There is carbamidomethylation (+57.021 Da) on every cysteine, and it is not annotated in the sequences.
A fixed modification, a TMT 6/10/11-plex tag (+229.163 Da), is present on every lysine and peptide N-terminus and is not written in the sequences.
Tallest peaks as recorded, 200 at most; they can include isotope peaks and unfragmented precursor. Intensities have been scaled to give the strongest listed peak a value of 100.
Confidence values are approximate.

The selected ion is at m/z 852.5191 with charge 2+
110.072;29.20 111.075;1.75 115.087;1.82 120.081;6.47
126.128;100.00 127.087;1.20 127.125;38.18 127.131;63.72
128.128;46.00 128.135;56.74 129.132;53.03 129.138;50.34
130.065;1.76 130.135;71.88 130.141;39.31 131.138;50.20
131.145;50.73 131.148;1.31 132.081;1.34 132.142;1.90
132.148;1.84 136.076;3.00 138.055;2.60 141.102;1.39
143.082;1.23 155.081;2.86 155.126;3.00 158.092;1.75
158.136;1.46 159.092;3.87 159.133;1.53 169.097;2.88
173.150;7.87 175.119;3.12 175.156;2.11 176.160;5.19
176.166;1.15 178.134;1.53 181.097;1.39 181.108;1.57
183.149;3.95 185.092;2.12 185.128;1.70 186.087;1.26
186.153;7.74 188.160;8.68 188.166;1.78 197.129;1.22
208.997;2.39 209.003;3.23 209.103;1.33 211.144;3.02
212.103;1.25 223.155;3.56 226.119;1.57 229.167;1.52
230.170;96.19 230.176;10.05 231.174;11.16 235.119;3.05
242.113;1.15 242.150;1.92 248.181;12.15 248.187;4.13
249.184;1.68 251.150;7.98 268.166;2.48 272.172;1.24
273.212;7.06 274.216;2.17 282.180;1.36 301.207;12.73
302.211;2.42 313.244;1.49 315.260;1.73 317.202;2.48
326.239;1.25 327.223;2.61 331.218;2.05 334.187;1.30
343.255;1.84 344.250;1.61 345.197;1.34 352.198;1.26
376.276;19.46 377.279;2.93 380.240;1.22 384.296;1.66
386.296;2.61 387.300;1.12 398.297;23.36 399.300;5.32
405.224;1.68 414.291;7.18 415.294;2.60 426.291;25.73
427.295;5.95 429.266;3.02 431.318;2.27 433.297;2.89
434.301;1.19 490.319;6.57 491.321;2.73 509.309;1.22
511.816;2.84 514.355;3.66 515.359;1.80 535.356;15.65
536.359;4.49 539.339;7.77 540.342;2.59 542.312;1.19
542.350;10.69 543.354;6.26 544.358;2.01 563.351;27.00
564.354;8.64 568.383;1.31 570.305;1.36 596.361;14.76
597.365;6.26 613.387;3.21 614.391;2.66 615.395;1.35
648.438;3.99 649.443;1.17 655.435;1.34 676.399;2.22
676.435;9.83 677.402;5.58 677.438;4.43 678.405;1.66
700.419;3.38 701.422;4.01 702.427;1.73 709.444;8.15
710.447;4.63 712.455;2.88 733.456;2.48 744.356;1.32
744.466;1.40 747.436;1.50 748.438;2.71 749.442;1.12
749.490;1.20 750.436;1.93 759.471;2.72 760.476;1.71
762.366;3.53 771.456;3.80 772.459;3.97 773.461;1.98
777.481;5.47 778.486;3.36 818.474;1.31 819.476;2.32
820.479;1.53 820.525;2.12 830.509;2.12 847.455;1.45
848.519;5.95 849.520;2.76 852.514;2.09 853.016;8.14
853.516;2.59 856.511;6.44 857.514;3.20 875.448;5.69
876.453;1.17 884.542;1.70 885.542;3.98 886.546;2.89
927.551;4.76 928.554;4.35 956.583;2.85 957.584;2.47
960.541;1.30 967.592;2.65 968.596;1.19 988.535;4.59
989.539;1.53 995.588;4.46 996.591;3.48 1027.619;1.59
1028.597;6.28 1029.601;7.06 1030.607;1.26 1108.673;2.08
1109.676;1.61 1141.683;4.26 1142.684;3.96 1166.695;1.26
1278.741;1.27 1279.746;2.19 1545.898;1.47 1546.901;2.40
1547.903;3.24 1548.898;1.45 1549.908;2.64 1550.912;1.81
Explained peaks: 376.28: y1 | 539.34: y2 | 596.36: y3 | 709.44: y4 | 856.51: y5 | 927.55: y6 | 1028.60: y7 | 1141.68: y8 | 1278.74: y9 | 327.22: b1 | 426.29: b2 | 563.35: b3 | 676.44: b4 | 777.48: b5 | 848.52: b6 | 995.59: b7 | 1108.67: b8 | 759.47: b5-H2O | 380.24: b5-H2O²⁺ | 830.51: b6-H2O | 398.30: a2 | 535.36: a3 | 648.44: a4 | 749.49: a5 | 820.53: a6 | 967.59: a7 | 852.51: parent²⁺ | 334.19: internal HLT-H2O | 352.20: internal HLT | 110.07: immonium H | 120.08: immonium F | 136.08: immonium Y | 230.17: tag ion | 126.13: reporter ion | 127.13: reporter ion | 127.13: reporter ion | 128.13: reporter ion | 128.14: reporter ion | 129.13: reporter ion | 129.14: reporter ion | 130.14: reporter ion | 130.14: reporter ion | 131.14: reporter ion | 131.15: reporter ion | 131.15: reporter ion | 111.08: immonium H 13C | 231.17: tag ion 13C | 377.28: y1 13C | 399.30: a2 13C | 427.30: b2 13C | 536.36: a3 13C | 540.34: y2 13C | 564.35: b3 13C | 597.37: y3 13C | 649.44: a4 13C | 677.44: b4 13C | 710.45: y4 13C | 760.48: b5-H2O 13C | 778.49: b5 13C | 849.52: b6 13C | 857.51: y5 13C | 928.55: y6 13C | 968.60: a7 13C | 996.59: b7 13C | 1029.60: y7 13C | 1030.61: y7 13C2 | 1109.68: b8 13C | 1142.68: y8 13C
Assignment: PVHLTAFLGYK (high, 99%)
Mods: only the fixed ones | Molecular formula: C77[13C]8H132N16[15N]2O18 | Error: +3.5 ppm | Matched intensity: 74% | Precursor neutral mass: 1703.024 Da

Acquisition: The sample was obtained from Homo sapiens. Sample conditions: run type: fraction series; material: cells; fraction: 8. The proteins had been digested by trypsin. Instrument = Q Exactive HF; fragmentation = HCD.